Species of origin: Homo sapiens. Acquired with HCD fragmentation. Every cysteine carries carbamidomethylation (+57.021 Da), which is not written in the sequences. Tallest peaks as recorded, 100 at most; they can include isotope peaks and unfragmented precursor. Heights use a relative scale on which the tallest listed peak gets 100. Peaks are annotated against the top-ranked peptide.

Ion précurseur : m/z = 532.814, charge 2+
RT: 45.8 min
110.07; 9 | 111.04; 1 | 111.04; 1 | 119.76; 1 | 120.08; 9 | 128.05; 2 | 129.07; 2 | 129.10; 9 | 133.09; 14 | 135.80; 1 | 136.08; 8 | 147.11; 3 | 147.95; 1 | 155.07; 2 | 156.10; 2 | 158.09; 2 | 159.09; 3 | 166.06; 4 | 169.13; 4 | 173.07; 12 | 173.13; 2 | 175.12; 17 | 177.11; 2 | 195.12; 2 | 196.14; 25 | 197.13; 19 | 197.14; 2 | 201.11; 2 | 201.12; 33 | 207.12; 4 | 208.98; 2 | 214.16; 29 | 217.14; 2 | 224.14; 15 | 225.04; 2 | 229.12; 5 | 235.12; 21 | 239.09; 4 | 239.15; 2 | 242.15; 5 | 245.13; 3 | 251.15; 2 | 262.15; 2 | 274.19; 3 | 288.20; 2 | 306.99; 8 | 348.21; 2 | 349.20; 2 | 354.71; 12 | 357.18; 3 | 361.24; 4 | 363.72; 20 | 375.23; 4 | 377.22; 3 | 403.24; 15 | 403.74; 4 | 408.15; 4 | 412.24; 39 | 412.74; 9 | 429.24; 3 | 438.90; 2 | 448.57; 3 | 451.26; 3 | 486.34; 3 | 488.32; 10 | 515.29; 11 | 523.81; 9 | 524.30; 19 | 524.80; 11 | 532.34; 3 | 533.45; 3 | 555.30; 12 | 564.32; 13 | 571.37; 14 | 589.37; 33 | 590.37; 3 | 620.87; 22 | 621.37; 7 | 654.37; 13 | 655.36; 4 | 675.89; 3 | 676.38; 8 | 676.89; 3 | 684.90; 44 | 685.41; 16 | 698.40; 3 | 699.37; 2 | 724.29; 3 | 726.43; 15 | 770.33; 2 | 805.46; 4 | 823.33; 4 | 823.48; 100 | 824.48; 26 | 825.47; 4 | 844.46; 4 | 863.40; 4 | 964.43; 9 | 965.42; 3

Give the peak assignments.
175.12  y1
262.15  y2
375.23  y3
488.32  y4
589.37  y5
726.43  y6
363.72  y6++
823.48  y7
412.24  y7++
242.15  b2
158.09  y1-NH3
245.13  y2-NH3
354.71  y6-H2O++
805.46  y7-H2O
403.24  y7-H2O++
224.14  b2-H2O
214.16  a2
523.81  precursor-H2O++
524.30  precursor-NH3++
173.13  internal LS-CO
201.12  internal LS
207.12  internal PH-CO
235.12  internal PH
110.07  imm(H)
403.74  y7-H2O++ iso1
412.74  y7++ iso1
524.80  precursor-NH3++ iso1
590.37  y5 iso1
824.48  y7 iso1

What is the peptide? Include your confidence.
QLPHTLLSR - very strong, 99%

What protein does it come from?
DNA replication licensing factor MCM4 (MCM4, P33991), residues 635 to 643.

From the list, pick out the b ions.
b2.